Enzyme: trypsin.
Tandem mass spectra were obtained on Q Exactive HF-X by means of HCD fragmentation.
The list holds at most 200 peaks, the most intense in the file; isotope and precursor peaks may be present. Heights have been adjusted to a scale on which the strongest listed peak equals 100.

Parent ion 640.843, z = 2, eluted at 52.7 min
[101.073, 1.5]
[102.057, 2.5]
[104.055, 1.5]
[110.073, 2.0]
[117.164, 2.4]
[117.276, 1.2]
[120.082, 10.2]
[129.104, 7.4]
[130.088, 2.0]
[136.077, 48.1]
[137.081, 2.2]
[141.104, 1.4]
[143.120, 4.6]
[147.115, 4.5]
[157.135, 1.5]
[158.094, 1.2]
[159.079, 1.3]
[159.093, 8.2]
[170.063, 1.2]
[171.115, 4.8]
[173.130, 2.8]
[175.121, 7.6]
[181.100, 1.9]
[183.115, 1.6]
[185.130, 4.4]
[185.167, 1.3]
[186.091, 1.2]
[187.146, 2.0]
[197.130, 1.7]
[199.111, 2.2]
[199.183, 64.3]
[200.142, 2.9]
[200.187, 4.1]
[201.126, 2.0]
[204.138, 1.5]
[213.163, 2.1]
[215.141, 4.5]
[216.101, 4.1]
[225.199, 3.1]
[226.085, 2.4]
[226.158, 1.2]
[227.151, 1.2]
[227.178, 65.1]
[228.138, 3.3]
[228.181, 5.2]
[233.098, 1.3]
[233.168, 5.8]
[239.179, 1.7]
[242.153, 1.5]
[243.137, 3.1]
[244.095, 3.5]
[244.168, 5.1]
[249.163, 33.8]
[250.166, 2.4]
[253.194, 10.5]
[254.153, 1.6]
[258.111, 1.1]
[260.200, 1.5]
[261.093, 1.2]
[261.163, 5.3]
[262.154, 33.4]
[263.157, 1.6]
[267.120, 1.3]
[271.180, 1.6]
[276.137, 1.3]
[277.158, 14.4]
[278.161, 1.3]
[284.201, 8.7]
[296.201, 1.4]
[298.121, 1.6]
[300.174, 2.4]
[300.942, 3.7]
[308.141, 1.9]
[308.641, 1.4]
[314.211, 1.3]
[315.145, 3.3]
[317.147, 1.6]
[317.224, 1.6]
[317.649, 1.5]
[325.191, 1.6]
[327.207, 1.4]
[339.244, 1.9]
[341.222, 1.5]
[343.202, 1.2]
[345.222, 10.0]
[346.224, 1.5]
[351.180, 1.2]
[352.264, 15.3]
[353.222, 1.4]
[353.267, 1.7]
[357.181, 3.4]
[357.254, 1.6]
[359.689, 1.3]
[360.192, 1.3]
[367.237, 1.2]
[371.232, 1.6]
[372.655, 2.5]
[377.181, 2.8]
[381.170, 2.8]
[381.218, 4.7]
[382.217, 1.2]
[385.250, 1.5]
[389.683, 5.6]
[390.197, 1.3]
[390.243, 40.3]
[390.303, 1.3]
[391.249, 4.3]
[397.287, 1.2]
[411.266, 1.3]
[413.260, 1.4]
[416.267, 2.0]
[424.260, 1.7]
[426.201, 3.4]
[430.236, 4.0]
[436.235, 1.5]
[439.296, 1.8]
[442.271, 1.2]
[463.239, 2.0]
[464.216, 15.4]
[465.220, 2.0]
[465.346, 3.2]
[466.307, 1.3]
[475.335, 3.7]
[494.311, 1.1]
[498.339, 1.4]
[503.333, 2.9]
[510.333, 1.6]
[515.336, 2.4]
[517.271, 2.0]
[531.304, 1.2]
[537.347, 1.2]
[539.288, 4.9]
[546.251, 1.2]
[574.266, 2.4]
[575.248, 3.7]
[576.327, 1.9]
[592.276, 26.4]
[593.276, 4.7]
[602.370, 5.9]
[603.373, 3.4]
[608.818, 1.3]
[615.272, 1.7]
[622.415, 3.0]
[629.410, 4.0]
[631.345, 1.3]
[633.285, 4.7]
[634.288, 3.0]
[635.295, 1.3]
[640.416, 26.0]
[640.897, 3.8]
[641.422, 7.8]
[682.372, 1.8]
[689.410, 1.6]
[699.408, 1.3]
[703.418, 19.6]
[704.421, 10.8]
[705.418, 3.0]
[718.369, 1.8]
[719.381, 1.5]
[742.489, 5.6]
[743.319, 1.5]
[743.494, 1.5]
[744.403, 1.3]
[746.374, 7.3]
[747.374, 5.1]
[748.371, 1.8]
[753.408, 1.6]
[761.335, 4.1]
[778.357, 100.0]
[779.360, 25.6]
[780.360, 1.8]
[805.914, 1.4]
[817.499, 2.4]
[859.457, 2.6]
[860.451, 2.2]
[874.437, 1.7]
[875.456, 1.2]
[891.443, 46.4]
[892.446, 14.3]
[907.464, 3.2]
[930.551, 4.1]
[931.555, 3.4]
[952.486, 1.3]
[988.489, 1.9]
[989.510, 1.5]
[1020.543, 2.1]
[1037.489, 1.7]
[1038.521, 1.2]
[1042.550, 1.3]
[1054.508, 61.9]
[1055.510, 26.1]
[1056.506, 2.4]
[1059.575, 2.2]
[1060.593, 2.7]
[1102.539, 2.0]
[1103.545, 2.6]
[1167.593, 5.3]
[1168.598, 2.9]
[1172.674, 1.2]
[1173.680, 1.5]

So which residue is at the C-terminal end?
Arginine (R)

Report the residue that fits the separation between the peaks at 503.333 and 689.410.
With a residue mass of 186.079, tryptophan (W) matches the gap of 186.077.

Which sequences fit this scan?
LLYIWQSDSR
Reliability: high
Competing matches: nothing close

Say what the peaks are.
101.073 -> immonium Q, 136.077 -> immonium Y, 137.081 -> immonium Y iso1, 158.094 -> y1-NH3, 159.093 -> immonium W, 175.121 -> y1, 199.183 -> a2, 200.187 -> a2 iso1, 216.101 -> int(QS), 227.178 -> b2, 228.181 -> b2 iso1, 249.163 -> int(LY-CO), 250.166 -> int(LY-CO) iso1, 262.154 -> y2, 263.157 -> y2 iso1, 277.158 -> int(LY), 278.161 -> int(LY) iso1, 300.174 -> int(IW), 377.181 -> y3, 381.170 -> y6-NH3 2+, 389.683 -> y6 2+, 390.243 -> b3, 391.249 -> b3 iso1, 463.239 -> int(YIW), 464.216 -> y4, 465.220 -> y4 iso1, 475.335 -> a4, 503.333 -> b4, 574.266 -> y5-H2O, 575.248 -> y5-NH3, 576.327 -> int(LYIW), 592.276 -> y5, 593.276 -> y5 iso1, 689.410 -> b5, 761.335 -> y6-NH3, 778.357 -> y6, 779.360 -> y6 iso1, 780.360 -> y6 iso2, 891.443 -> y7, 892.446 -> y7 iso1, 1037.489 -> y8-NH3, 1054.508 -> y8, 1055.510 -> y8 iso1, 1056.506 -> y8 iso2, 1167.593 -> y9, 1168.598 -> y9 iso1

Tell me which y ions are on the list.
y1, y2, y3, y4, y5, y6, y7, y8 and y9.